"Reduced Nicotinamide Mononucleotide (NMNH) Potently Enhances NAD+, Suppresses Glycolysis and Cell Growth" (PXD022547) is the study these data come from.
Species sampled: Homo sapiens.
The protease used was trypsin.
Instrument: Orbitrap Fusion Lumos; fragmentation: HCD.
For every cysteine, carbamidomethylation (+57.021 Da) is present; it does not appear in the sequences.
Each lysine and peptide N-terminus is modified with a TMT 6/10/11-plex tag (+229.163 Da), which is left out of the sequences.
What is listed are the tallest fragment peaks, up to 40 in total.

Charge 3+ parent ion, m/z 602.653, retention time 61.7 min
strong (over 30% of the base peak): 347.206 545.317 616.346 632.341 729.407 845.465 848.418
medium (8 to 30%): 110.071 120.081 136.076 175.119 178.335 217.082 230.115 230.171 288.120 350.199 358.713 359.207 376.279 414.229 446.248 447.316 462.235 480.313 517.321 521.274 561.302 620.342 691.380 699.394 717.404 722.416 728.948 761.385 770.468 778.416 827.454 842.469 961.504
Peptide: DTVATQLSEAVDATR
Assignment confidence: confident
Elemental formula: C72[13C]4H129N20[15N]O29; Intensity explained: 58%; Bonds covered: 11 of 14; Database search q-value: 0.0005; Protein match: Perilipin-3 (PLIN3, O60664); Residues: 141-155; Neutral mass: 1804.937 Da; Order not shown by the fragments: D1-T2, A4-T5, A13-T14
Peak identities: 175.119 [y1], 347.206 [y3], 462.235 [y4], 561.302 [y5], 632.341 [y6], 761.385 [y7], 848.418 [y8], 961.504 [y9], 446.248 [b2], 545.317 [b3], 717.404 [b5], 845.465 [b6], 699.394 [b5-H2O], 827.454 [b6-H2O], 517.321 [a3], 217.082 [internal-SE], 230.115 [internal-TQ], 288.120 [internal-SEA], 230.171 [cleaved tag]